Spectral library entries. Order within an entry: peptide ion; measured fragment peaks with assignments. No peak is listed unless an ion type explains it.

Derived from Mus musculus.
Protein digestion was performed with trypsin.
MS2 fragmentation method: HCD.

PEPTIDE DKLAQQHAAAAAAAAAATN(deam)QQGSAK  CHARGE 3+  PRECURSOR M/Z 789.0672
[110.071 51] immonium H
[129.102 50] y1-H2O
[130.086 16] y1-NH3
[143.081 27] internal AA
[147.113 24] y1
[173.092 18] y4-NH3^2+
[198.088 20] internal GSA-H2O
[216.097 40] internal GSA
[226.119 22] b2-H2O
[244.129 25] b2
[482.256 17] b9^2+
[517.771 44] b10^2+
[553.292 86] b11^2+
[588.808 100] b12^2+
[601.296 18] y6-NH3
[618.318 37] y6
[624.331 85] b13^2+
[659.847 76] b14^2+
[695.361 36] b15^2+
[730.878 22] b16^2+
[733.344 53] y7
[834.397 83] y8
[905.434 71] y9
[958.469 28] y10-H2O
[976.461 73] y10
[1047.504 37] y11
[1074.506 21] b23^2+
[1105.586 17] b11
[1118.541 23] y12
Match confidence: 95%

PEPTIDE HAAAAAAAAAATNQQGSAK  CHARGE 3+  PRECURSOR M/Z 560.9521
[110.071 36] immonium H
[129.102 14] y1-H2O
[143.081 15] internal AA
[147.114 18] y1
[209.104 15] b2
[282.648 49] b7^2+
[318.168 85] b8^2+
[353.685 68] b9^2+
[362.199 21] y4
[473.234 15] y5-NH3
[490.266 16] y5
[493.252 49] b6
[564.289 100] b7
[618.323 15] y6
[635.322 83] b8
[706.367 28] b9
[732.363 36] y7
[777.410 13] b10
[833.412 44] y8
[887.428 17] y9-NH3
[904.453 28] y9
[975.484 32] y10
Match confidence: 99%

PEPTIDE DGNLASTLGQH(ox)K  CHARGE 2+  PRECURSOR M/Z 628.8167
[110.071 17] immonium H
[129.102 22] y1-H2O
[130.086 7] y1-NH3
[147.113 18] y1
[172.072 13] internal GN
[173.056 25] b2
[186.088 7] internal GQ
[259.104 8] a3
[269.089 16] b3-H2O
[283.141 19] y2-NH3
[285.155 6] internal GNL
[287.099 100] b3
[300.167 14] y2
[372.189 8] a4
[400.185 16] b4
[428.227 7] y3
[443.224 5] a5
[454.194 12] b5-NH3
[468.220 9] y4-NH3
[471.221 7] b5
[485.246 92] y4
[598.331 39] y5
[620.309 5] prec-NH3^2+
[699.377 22] y6
[768.401 7] y7-H2O
[786.411 96] y7
[839.440 9] y8-H2O
[857.450 95] y8
[970.533 15] y9
Match confidence: 90%